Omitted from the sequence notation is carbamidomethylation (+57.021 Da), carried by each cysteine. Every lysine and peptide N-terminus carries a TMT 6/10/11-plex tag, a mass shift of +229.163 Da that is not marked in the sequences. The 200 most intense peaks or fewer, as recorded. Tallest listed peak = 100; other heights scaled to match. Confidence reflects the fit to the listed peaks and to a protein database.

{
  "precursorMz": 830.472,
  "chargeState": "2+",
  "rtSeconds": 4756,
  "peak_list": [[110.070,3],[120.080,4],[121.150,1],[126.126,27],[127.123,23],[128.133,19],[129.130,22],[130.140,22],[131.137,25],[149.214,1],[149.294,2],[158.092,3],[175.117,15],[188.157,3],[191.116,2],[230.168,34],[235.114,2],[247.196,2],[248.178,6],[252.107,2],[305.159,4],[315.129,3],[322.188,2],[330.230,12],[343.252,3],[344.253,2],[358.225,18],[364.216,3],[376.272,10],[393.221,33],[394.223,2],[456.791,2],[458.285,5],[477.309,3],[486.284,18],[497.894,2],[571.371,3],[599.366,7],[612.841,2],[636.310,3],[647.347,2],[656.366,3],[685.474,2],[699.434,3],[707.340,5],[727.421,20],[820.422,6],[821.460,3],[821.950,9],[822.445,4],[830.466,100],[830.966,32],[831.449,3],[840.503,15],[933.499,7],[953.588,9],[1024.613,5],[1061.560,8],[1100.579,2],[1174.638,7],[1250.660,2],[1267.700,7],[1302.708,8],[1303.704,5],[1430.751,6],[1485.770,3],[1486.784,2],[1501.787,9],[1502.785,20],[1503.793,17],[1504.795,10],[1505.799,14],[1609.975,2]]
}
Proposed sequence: QQLQLLAQDAFR
Confidence: confident
Mods: only the fixed ones; Bonds covered: 10 of 11; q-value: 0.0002; Protein: Death domain-associated protein 6 (Daxx, O35613); Order not fixed by the main ion series: Q8-D9
Fragment matches: y1 (175.117) | y2 (322.188) | y3 (393.221) | y5 (636.310) | y6 (707.340) | y7 (820.422) | y8 (933.499) | y9 (1061.560) | y10 (1174.638) | y11 (1302.708) | b1 (358.225) | b2 (486.284) | b3 (599.366) | b4 (727.421) | b5 (840.503) | b6 (953.588) | b7 (1024.613) | b9 (1267.700) | y1-NH3 (158.092) | y2-NH3 (305.159) | b9-NH3 (1250.660) | a1 (330.230) | a2 (458.285) | a3 (571.371) | parent-H2O^2 (821.460) | parent-NH3^2 (821.950) | parent^2 (830.466) | AQD internal (315.129) | imm. F (120.080) | whole tag (230.168) | reporter (126.126) | reporter (127.123) | reporter (128.133) | reporter (129.130) | reporter (130.140) | reporter (131.137) | y3 M+1 (394.223) | parent-NH3^2 M+1 (822.445) | parent^2 M+1 (830.966) | y11 M+1 (1303.704)

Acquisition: Species listed for the study: Homo sapiens and Mus musculus. Experimental condition: method: TMT isobaric labelling, high pH reversed-phase fractionation, nanoLC-MS/MS DDA; fraction: fraction 3. The proteins underwent trypsin digestion. Ions fragmented via HCD.